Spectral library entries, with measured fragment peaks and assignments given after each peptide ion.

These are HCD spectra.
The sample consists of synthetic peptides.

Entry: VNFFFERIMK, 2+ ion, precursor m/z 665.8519
129.10,0.104 "y1-H2O"
130.09,0.049 "y1-NH3"
147.11,0.194 "y1"
197.09,0.071 "b2-NH3"
214.12,0.439 "b2"
243.12,0.067
278.15,0.112 "y2"
361.19,0.248 "b3"
410.28,0.070
424.26,0.051
438.27,0.321
463.23,0.052
470.74,0.059 "b7^2"
508.25,0.044 "b4"
509.34,0.142
521.74,0.065
530.25,0.098
530.75,0.077
530.79,0.745
537.34,1.000
547.34,0.124 "y4"
559.30,0.382 "y8^2"
570.77,0.126
616.32,0.395 "y9^2"
621.80,0.140
626.32,0.070
638.36,0.069
653.30,0.120
656.33,0.050
656.83,0.053
657.34,0.247 "prec-NH3^2"
676.38,0.116 "y5"
678.37,0.175
823.45,0.367 "y6"
940.47,0.059 "b7"
970.52,0.412 "y7"
1053.55,0.182 "b8"
1117.59,0.302 "y8"
1184.59,0.224 "b9"
1231.63,0.064 "y9"
How sure: 99%

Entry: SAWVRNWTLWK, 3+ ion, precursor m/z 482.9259
120.08,0.134
129.10,0.156 "y1-H2O"
130.09,0.057 "y1-NH3"
131.08,0.370 "a2"
136.08,0.065
147.11,0.128 "y1"
159.08,0.149 "b2"
159.09,0.220 "imm. W"
173.13,0.062
199.18,0.049
243.12,0.113
333.19,0.119 "y2"
344.19,0.054
383.27,0.170
387.52,0.057
391.25,0.065
424.56,0.089
446.27,0.049 "y3"
464.23,0.054
465.18,0.046
476.93,0.070 "prec-H2O^3"
477.24,0.060 "prec-NH3^3"
500.84,0.056
502.28,0.086 "y7^2"
537.26,0.083
551.81,0.309 "y8^2"
580.78,0.064
581.28,0.069
593.80,0.058
599.86,0.059
600.36,0.065
603.29,0.160
636.34,0.059 "y9-NH3^2"
644.85,1.000 "y9^2"
649.86,0.057
680.37,0.114 "y10^2"
687.36,0.050
738.40,0.068
765.52,0.055
956.51,0.098
How sure: 99%

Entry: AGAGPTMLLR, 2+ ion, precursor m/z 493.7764
127.09,0.173 "int. GP-CO"
129.07,0.571 "b2"
129.10,0.079
141.07,0.068
155.08,0.392 "int. GP"
171.11,0.122 "int. PT-CO"
175.12,0.403 "y1"
182.09,0.108 "b3-H2O"
186.09,0.130 "int. GAG"
199.11,0.148 "int. PT"
200.10,0.169 "b3"
212.10,0.133
227.10,0.072
229.13,0.087 "a4"
256.13,0.093 "int. GPT"
257.12,0.093 "b4"
271.18,0.086 "y2-NH3"
286.66,0.135
288.20,0.195 "y2"
308.19,0.086 "y5-H2O^2"
330.15,0.072 "int. PTM"
365.72,0.468 "y6^2"
385.22,0.102 "y7-H2O^2"
401.29,0.416 "y3"
405.74,0.091
437.74,0.103
449.25,0.145 "y9-H2O^2"
532.33,0.699 "y4"
559.32,0.079
584.38,0.067
633.38,0.913 "y5"
643.36,0.128
672.40,0.073
712.42,0.078 "y6-H2O"
713.42,0.135
730.43,0.944 "y6"
770.43,0.073 "y7-NH3"
787.45,1.000 "y7"
858.49,0.196 "y8"
915.51,0.141 "y9"
How sure: 99%

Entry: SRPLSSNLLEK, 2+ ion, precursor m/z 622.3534
102.06,0.040 "imm. E"
129.10,0.295 "y1-H2O"
130.09,0.266 "y1-NH3"
147.11,0.322 "y1"
183.15,0.040 "int. PL-CO"
211.14,0.032 "int. PL"
215.14,0.041 "int. LE-CO"
227.11,0.334 "b2-NH3"
240.13,0.137
243.13,0.031 "int. LE"
244.14,0.159 "b2"
258.14,0.423 "y2-H2O"
276.16,0.205 "y2"
362.69,0.080 "b7-H2O^2"
371.70,0.085 "b7^2"
389.24,0.107 "y3"
405.73,0.034
414.24,0.049
428.24,0.093 "b8^2"
454.28,0.061 "b4"
499.25,0.047 "int. PLSSN"
541.31,0.071 "b5"
610.33,0.072 "b6-H2O"
612.33,0.051 "int. PLSSNL"
613.35,0.043 "prec-H2O^2"
628.34,0.093 "b6"
714.39,0.091 "a7"
742.38,1.000 "b7"
744.48,0.034
790.43,0.055 "y7"
827.47,0.645 "a8"
838.44,0.043 "b8-NH3"
854.48,0.038
855.47,0.699 "b8"
940.56,0.396 "a9"
968.55,0.275 "b9"
1000.57,0.088 "y9"
1069.60,0.230 "a10"
1097.60,0.184 "b10"
1115.60,0.052
How sure: 99%

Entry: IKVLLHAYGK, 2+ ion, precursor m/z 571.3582
129.10,0.972 "y1-H2O"
147.11,0.117 "y1"
175.12,0.097
204.13,0.110 "y2"
240.13,0.101
242.19,0.334 "b2"
258.12,0.096
304.17,0.094
310.18,0.133
341.25,0.148 "b3"
369.25,0.087
454.33,0.110 "b4"
484.78,0.222
514.82,0.223 "y9^2"
517.27,0.741
539.84,0.125
542.26,0.104
542.76,0.648
543.77,0.275
548.25,0.159
548.75,0.176
548.84,0.438
549.26,0.197
549.36,0.341
552.79,0.260
553.28,0.211
553.77,0.186
561.80,0.926
562.28,0.909
562.77,0.656
563.31,0.310
564.94,0.142
565.28,0.241
567.05,0.136
567.29,0.242
575.29,0.181 "y5"
688.38,0.181 "y6"
801.47,0.386 "y7"
811.47,0.212
900.53,1.000 "y8"
How sure: 99%